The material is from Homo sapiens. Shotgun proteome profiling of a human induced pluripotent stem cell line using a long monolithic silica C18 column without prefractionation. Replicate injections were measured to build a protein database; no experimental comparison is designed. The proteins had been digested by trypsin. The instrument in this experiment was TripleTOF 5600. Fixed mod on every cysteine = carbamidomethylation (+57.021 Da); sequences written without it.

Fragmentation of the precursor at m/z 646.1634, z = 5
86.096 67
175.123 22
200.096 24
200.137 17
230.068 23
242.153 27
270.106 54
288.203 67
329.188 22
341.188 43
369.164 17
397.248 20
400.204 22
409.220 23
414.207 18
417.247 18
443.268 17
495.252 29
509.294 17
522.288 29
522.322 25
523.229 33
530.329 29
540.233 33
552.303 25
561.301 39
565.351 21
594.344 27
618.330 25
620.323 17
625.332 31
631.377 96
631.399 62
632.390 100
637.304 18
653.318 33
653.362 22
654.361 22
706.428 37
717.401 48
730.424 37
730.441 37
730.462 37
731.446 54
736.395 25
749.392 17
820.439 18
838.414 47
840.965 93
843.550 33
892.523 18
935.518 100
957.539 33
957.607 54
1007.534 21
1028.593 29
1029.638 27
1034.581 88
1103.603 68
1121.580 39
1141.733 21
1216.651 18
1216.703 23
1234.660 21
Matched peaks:
288.203  y2
417.247  y3
530.329  y4
631.377  y5
730.441  y6
1028.593  y9
840.965  y16++
409.220  b4
706.428  b7
1034.581  b10
1121.580  b11
561.301  b11++
1234.660  b12
717.401  b14++
1103.603  b11-H2O
552.303  b11-H2O++
1216.651  b12-H2O
270.106  int PGD
86.096  imm. L/I
First choice: SLAHLALNDVSLQALPGDVGNLANLVTLELR - 90%
Modified residues: none
Molecular formula: C142H240N40O45
Precursor error: +2.6 ppm
Intensity explained: 39%
Bond coverage: 13 of 30
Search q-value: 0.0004
Protein: Protein scribble homolog (SCRIB, Q14160)
Precursor neutral mass: 3225.781 Da
Residues whose order the peaks leave open: S1-H4, L5-L7, N8-V10, Q13-A14, P16-L22, A23-L25, L30-R31